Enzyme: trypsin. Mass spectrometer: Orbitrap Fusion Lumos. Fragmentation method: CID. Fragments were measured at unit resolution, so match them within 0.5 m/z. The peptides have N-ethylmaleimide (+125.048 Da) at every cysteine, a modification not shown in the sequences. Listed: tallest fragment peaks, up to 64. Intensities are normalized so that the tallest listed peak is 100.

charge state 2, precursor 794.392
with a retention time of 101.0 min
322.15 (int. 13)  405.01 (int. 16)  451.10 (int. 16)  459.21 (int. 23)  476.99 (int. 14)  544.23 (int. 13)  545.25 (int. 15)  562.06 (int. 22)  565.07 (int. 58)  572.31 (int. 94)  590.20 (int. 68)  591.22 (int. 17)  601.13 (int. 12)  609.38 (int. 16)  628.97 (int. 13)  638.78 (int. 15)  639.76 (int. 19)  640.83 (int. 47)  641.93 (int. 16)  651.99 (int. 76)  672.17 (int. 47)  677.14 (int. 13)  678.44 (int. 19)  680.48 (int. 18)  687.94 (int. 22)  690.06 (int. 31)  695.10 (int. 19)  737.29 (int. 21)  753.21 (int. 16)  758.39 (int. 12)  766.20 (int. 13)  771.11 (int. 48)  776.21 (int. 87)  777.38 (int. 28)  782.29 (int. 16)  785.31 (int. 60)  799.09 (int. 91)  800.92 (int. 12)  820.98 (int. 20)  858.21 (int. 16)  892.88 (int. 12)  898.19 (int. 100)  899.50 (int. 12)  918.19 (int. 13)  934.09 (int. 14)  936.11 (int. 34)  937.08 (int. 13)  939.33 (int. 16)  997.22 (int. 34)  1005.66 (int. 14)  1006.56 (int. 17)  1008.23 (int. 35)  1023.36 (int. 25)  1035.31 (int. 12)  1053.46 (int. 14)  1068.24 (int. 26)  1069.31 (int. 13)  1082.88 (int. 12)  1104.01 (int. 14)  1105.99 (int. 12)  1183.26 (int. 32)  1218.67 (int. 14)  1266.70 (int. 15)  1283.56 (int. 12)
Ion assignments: 405.01 b4 | 451.10 y3 | 565.07 y4 | 651.99 y5 | 672.17 b7-H2O | 677.14 y12++ | 690.06 b7 | 771.11 b8-H2O | 785.31 p-H2O++ | 799.09 y6 | 898.19 y7 | 918.19 b9-H2O | 936.11 b9 | 937.08 b9 iso1 | 997.22 y8 | 1023.36 b10 | 1068.24 y9 | 1069.31 y9 iso1 | 1183.26 y10
Candidates, best first:
* SFAVDAVVFSNEFR (99%)
Elemental formula: C73H106N18O22
Theoretical neutral mass: 1586.7729 Da
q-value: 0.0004
Precursor neutral mass: 1586.769 Da
Order not fixed by the main ion series: S1-F2, A3-V4, E12-R14